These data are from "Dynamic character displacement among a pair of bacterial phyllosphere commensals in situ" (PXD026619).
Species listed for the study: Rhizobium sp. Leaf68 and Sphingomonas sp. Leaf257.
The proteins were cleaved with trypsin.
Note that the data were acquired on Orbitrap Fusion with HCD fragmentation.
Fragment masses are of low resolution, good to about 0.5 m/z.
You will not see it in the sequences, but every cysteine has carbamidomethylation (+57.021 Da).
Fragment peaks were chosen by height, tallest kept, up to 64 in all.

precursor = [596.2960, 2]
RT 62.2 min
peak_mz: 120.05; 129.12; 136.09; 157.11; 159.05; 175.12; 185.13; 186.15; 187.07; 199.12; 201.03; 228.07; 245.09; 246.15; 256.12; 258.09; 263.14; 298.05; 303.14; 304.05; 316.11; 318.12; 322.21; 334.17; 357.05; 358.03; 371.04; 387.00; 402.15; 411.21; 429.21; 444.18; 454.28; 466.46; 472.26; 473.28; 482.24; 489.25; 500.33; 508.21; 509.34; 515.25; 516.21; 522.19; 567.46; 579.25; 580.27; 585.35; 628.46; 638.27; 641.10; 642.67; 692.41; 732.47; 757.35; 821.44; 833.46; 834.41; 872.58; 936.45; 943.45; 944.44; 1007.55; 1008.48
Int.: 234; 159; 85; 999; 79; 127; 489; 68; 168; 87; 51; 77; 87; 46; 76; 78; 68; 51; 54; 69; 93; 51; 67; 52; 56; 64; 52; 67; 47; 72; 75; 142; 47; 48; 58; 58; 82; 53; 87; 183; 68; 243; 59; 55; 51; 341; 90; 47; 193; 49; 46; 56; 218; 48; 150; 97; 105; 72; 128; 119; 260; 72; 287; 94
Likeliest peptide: AIADELAWM[+15.9949]R
Confidence in the match: very strong, 99%
Mods: oxidation on M9
Calculated monoisotopic mass: 1190.5754 Da
Precursor error: +1.7 ppm
Share of listed intensity explained: 49%
Source protein: Energy-dependent translational throttle protein EttA (ettA, A0A147J373)
Observed mass: 1190.577 Da
Residues the ladder does not order: A1-I2
Matched peaks:
m/z 157.11: a2
m/z 159.05: Imm-W
m/z 175.12: y1
m/z 185.13: b2
m/z 256.12: b3
m/z 322.21: y2
m/z 411.21: y6++
m/z 472.26: a5
m/z 482.24: b5-H2O
m/z 500.33: b5
m/z 508.21: y3
m/z 509.34: y3 isotope
m/z 579.25: y4
m/z 580.27: y4 isotope
m/z 585.35: a6
m/z 692.41: y5
m/z 821.44: y6
m/z 936.45: y7
m/z 1007.55: y8
m/z 1008.48: y8 isotope